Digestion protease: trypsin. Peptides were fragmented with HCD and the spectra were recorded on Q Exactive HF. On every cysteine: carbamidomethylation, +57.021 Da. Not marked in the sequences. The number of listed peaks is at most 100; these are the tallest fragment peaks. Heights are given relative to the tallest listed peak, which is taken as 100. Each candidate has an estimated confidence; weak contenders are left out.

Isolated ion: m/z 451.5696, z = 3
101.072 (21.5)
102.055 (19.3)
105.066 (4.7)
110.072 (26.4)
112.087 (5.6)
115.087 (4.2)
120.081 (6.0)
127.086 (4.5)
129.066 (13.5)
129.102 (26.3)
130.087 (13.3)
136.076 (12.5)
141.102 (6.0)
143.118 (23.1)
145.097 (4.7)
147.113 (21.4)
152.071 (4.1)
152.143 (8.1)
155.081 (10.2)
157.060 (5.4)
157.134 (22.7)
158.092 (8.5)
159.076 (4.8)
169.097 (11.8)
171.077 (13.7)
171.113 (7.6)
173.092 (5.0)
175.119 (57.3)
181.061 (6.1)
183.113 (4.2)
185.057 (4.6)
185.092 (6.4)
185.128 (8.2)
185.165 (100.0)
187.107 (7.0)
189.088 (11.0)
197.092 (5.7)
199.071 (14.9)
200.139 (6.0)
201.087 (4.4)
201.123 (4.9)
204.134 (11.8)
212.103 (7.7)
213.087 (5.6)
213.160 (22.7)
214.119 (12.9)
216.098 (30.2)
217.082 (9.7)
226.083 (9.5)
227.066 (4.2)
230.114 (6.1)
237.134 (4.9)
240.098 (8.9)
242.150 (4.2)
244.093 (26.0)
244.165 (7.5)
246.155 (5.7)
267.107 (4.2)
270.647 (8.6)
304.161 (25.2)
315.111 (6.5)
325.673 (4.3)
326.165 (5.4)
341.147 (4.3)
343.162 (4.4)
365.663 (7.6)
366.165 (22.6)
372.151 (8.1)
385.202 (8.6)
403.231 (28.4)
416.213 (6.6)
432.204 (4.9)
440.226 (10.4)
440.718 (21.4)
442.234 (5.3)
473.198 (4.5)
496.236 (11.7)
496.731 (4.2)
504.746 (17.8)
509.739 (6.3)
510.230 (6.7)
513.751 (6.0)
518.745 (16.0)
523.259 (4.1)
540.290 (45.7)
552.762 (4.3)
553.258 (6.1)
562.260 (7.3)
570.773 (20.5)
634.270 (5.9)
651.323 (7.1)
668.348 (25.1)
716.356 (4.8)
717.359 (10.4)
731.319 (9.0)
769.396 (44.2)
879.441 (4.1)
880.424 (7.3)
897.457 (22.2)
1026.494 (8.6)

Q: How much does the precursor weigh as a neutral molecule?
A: With 1.00728 as the proton mass, (m/z − 1.00728) × 3 = 1351.687 Da.

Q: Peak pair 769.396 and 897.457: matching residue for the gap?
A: The residue mass of glutamine (Q) is 128.059, which matches the gap of 128.061.

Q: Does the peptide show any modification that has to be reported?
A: Modifications to report: none.

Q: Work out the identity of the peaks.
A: 175.119 y1, 304.161 y2, 403.231 y3, 540.290 y4, 270.647 y4++, 668.348 y5, 769.396 y6, 385.202 y6++, 897.457 y7, 1026.494 y8, 513.751 y8++, 570.773 y9++, 213.160 b2, 158.092 y1-NH3, 523.259 y4-NH3, 651.323 y5-NH3, 325.673 y5-H2O++, 326.165 y5-NH3++, 879.441 y7-H2O, 880.424 y7-NH3, 440.226 y7-H2O++, 440.718 y7-NH3++, 504.746 y8-H2O++, 562.260 y9-NH3++, 185.165 a2, 212.103 internal-QT-H2O, 214.119 internal-VN, 216.098 internal-NE-CO, 226.083 internal-NE-H2O, 230.114 internal-QT, 237.134 internal-HV, 244.093 internal-NE, 343.162 internal-VNE, 372.151 internal-NEQ, 473.198 internal-NEQT, 101.072 immonium Q, 102.055 immonium E, 110.072 immonium H, 112.087 immonium R-NH3

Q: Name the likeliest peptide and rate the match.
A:
* IVNEQTQHVER: firm

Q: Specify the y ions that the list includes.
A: y1, y2, y3, y4, y5, y6, y7, y8 and y9.

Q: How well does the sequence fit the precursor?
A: From the calculated m/z, 451.5688, an error of +1.9 ppm follows.

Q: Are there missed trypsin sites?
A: No, none.

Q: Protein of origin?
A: Protein containing ALS2cr12 (ALS2CR12) signature (pals-14, G5ED04, Caenorhabditis elegans), residues 35 to 45.